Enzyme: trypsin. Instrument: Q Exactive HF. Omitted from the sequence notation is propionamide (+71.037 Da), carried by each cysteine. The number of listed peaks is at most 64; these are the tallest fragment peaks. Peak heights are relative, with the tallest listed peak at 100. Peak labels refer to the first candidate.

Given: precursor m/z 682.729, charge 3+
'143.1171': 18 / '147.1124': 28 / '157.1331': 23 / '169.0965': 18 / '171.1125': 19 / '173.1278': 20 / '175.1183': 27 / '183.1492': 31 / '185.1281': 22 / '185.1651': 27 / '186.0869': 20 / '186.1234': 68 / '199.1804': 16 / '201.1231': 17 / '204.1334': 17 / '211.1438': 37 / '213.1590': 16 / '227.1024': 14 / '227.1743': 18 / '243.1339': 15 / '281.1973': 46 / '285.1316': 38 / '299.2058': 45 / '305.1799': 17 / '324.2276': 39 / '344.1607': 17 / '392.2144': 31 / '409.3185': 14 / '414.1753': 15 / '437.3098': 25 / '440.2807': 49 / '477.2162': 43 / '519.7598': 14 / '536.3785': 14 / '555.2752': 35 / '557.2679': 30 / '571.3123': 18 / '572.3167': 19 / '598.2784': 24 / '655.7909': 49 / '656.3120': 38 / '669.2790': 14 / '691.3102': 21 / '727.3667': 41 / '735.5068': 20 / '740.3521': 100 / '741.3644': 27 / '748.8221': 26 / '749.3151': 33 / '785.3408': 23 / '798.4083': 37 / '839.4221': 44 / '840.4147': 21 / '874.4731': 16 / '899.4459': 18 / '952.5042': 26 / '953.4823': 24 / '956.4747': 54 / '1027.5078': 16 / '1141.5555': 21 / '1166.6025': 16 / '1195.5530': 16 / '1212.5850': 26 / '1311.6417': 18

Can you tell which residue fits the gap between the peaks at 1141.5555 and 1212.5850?
Peak-to-peak difference 71.0295; matches alanine (A), residue mass 71.0371.

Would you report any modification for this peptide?
No modifications to list.

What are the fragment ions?
- 147.1124: y1
- 557.2679: y5
- 727.3667: y7
- 798.4083: y8
- 899.4459: y9
- 956.4747: y10
- 1027.5078: y11
- 1141.5555: y12
- 1212.5850: y13
- 1311.6417: y14
- 874.4731: y18++
- 186.1234: b2
- 299.2058: b3
- 735.5068: b7
- 1195.5530: y13-NH3
- 598.2784: y13-NH3++
- 169.0965: b2-NH3
- 281.1973: b3-H2O
- 324.2276: int. LPL
- 437.3098: int. LPLL
- 536.3785: int. PLLLV

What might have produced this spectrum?
GKLPLLLVANAGTAAVGHTDK
Estimated probability: 0.99

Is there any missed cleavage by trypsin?
Yes: after K2 (1 in all).

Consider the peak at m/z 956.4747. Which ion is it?
That's y10 at m/z 956.4747, in other words the last 10 residues (GTAAVGHTDK), charge 1+.